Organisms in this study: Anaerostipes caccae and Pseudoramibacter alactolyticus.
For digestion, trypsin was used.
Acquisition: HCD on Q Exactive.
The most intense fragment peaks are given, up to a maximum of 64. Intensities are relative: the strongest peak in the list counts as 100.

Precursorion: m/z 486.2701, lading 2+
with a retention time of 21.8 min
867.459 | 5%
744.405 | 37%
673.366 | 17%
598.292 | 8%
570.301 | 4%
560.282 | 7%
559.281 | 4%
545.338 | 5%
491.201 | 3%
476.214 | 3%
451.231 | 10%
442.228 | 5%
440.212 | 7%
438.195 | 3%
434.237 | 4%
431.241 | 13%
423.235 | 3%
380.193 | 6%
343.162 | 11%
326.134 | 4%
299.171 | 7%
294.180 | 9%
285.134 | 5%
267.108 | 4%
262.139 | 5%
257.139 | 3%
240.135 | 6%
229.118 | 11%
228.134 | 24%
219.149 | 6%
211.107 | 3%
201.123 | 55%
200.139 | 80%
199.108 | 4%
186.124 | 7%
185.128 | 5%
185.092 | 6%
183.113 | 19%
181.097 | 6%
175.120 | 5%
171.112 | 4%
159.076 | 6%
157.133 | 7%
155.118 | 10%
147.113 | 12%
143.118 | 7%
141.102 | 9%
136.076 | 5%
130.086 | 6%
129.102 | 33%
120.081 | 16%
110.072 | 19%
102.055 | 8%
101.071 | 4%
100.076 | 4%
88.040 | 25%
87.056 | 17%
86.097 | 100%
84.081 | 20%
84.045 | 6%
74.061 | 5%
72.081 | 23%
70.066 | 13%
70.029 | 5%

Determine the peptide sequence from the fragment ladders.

The precursor sits at m/z 486.2701 with charge 2+, so the neutral mass is 970.526 Da.

Series: y; read from: C-terminus; start: water plus a proton (19.018):
y1 147.113: +128.095 = K
y2 294.180: +147.067 = F
y3 431.241: +137.061 = H
y4 560.282: +129.041 = E
y5 673.366: +113.084 = L/I
y6 744.405: +71.039 = A
Spacing between the final y ion and MH+: 227.13 = a gap that could be A + R, or L/I + N, or Q + V

b ladder (N-terminus first), start = proton (1.007):
b2 228.134: +227.127 = a gap that could be A + R, or L/I + N, or Q + V
b3 299.171: +71.037 = A

From these steps alone: [227.127 Da]ALEHFK. Leu and Ile weigh the same, so both are written L.

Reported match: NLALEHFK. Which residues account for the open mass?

- NL: calculated 227.127, observed 227.127
Peptide mass: 970.524 Da (calculated).

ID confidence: very high, 99%
Assignments: 84.045 Imm-E-H2O, 84.081 Imm-K-NH3, 86.097 Imm-L/I, 87.056 a1+, 102.055 Imm-E, 110.072 Imm-H, 120.081 Imm-F, 129.102 y1-H2O+, 130.086 y1-NH3+, 147.113 y1+, 157.133 int. LA-CO, 185.128 int. LA, 200.139 a2+, 211.107 b2-NH3+, 228.134 b2+, 257.139 int. HF-CO, 267.108 int. EH, 285.134 int. HF, 294.180 y2+, 299.171 b3+, 380.193 int. LEH, 431.241 y3+, 451.231 int. ALEH, 560.282 y4+, 673.366 y5+, 744.405 y6+